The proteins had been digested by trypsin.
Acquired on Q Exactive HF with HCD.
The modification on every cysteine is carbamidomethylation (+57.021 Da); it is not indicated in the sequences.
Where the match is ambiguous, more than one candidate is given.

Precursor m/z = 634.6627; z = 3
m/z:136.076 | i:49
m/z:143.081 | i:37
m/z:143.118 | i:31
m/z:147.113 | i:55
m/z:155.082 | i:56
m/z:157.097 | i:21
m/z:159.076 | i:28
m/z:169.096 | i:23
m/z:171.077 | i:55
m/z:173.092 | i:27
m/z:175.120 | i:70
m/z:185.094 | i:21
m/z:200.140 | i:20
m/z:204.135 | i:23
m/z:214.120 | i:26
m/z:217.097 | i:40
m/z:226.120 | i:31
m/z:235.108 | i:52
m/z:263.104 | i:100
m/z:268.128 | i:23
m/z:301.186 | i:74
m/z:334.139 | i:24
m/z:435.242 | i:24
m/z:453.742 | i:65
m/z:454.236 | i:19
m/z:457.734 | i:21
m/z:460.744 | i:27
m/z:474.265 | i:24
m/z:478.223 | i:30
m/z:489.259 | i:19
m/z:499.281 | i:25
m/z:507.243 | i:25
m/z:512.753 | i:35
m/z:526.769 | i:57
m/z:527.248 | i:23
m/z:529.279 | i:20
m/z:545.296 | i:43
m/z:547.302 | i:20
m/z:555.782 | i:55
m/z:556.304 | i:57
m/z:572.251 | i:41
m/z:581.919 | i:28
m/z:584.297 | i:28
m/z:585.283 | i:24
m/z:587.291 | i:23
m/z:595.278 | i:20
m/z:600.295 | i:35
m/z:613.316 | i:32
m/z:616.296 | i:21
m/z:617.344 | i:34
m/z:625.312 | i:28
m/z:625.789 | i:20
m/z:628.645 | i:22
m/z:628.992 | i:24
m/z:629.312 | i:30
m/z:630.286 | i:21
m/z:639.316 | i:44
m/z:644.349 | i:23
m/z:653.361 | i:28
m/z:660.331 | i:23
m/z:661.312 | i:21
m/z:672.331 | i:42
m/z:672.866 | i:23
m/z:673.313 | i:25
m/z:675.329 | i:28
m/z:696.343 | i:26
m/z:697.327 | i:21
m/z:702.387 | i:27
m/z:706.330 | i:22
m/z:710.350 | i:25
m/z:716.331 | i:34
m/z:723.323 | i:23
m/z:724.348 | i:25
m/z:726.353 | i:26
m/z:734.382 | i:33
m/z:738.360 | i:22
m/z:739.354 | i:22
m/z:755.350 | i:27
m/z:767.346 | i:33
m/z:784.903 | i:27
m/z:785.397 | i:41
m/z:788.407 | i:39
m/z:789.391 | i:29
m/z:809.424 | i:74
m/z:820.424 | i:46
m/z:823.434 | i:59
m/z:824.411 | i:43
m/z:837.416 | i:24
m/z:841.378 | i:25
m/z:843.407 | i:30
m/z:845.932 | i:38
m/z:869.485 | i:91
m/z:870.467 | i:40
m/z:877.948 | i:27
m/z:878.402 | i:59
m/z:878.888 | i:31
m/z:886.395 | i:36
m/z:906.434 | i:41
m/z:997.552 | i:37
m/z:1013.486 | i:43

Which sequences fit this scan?
FDATSM[Oxidation]HVKPQVAAQQK [0.99]

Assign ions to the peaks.
147.113 (y1); 235.108 (a2); 263.104 (b2); 334.139 (b3); 435.242 (y8²⁺); 474.265 (y4); 499.281 (y9²⁺); 545.296 (y5); 613.316 (p-CH4SO³⁺); 617.344 (y11²⁺); 628.645 (p-H2O³⁺); 628.992 (p-NH3³⁺); 702.387 (y13-CH4SO²⁺); 706.330 (b13-NH3²⁺); 734.382 (y13²⁺); 784.903 (y14²⁺); 820.424 (y15²⁺); 841.378 (b8-CH4SO); 869.485 (y8); 877.948 (y16²⁺)

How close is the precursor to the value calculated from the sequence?
The calculated m/z comes out at 634.6561, for an error of +10.4 ppm.